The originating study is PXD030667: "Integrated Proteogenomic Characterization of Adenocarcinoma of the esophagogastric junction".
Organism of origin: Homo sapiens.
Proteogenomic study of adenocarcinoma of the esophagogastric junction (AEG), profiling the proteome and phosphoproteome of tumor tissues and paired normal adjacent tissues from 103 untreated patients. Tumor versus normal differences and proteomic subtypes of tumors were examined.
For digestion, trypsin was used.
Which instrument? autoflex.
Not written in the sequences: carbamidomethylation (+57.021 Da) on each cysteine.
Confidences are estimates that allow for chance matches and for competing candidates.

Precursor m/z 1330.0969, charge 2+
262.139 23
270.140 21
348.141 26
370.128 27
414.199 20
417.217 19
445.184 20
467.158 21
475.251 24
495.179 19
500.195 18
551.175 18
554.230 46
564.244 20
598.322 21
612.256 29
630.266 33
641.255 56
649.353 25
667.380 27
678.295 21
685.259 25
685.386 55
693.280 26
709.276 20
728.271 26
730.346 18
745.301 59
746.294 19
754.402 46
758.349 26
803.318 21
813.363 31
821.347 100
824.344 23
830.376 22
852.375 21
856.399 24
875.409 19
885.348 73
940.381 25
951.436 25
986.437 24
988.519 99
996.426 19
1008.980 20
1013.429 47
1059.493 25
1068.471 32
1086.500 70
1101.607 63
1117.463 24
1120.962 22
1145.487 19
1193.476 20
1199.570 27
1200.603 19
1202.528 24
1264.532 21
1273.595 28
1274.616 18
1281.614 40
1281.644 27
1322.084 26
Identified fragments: [(262.14, "y2+"), (475.25, "y4+"), (685.39, "y6+"), (852.38, "y7+"), (1086.50, "y9+"), (1199.57, "y10+"), (414.20, "b4+"), (630.27, "b6+"), (745.30, "b7+"), (667.38, "y6-H2O+"), (754.40, "y7-H3PO4+"), (988.52, "y9-H3PO4+"), (1068.47, "y9-H2O+"), (1101.61, "y10-H3PO4+"), (1264.53, "y22-H2O++"), (612.26, "b6-H2O+"), (728.27, "b7-NH3+")]
Suggested sequence: IGNEESDLEEACILPHS(+79.97)PINVDK
ID confidence: 90%
Theoretical neutral mass: 2658.1884 Da
Precursor mass error: -3.5 ppm
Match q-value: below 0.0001
Precursor neutral mass: 2658.179 Da